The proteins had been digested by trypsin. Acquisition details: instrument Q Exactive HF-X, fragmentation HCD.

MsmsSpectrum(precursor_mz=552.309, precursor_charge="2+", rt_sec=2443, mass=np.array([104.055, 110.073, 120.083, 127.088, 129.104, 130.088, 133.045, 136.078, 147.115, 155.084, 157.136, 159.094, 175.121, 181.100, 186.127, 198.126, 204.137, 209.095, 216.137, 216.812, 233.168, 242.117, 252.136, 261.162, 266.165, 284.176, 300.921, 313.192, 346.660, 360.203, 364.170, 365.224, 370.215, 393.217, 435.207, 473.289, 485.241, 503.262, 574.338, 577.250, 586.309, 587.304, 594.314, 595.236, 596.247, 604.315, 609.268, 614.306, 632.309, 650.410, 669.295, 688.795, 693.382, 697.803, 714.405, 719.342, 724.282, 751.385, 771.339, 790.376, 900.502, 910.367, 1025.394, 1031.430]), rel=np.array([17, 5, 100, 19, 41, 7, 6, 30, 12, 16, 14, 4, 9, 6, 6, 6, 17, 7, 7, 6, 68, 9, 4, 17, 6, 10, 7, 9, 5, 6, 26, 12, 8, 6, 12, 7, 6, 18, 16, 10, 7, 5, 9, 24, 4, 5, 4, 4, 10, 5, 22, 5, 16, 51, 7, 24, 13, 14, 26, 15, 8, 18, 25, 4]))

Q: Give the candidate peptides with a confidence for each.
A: EPAIVYFHK, probability 0.90

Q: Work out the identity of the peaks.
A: 110.07: imm. H; 120.08: imm. F; 130.09: y1-NH3; 136.08: imm. Y; 147.12: y1; 209.10: b2-H2O; 284.18: y2; 393.22: b4-H2O; 594.31: y4; 693.38: y5